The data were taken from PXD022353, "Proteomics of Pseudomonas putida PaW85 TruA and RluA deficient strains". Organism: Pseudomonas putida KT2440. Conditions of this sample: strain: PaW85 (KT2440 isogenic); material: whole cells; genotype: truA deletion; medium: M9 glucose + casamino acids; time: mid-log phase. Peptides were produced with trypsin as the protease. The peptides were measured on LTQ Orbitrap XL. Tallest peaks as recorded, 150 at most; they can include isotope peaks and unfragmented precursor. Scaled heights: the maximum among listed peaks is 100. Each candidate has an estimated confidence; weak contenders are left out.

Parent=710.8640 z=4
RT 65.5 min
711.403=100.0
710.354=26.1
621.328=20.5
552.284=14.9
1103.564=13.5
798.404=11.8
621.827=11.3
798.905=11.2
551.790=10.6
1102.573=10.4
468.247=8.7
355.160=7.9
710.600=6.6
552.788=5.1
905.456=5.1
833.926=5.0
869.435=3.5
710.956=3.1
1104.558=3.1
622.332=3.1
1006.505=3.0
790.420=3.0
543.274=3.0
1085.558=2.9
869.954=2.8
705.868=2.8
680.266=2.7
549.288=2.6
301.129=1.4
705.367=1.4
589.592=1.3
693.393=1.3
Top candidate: AVKAEQSAKAEQPAADAAPTN(deam)GALATTEK, good, 90%
PTMs: deamidation on N21
Monoisotopic mass: 2839.4199 Da
Precursor mass error: +2.4 ppm
Bonds covered: 9 of 28
Species: Pseudomonas putida
Neutral mass: 2839.427 Da
Peak assignments:
  621.33 b12++
  552.28 y11++
  1103.56 y11
  798.40 b16++
  621.83 b12++ isotope
  798.91 b16++ isotope
  355.16 int. EQP
  552.79 y11++ isotope
  905.46 y9
  833.93 b17++
  869.44 b18++
  1104.56 y11 isotope
  622.33 b12++ 2nd isotope
  1006.51 y10
  790.42 y8
  543.27 y11-H2O++
  1085.56 y11-H2O
  549.29 y5
  705.37 b14++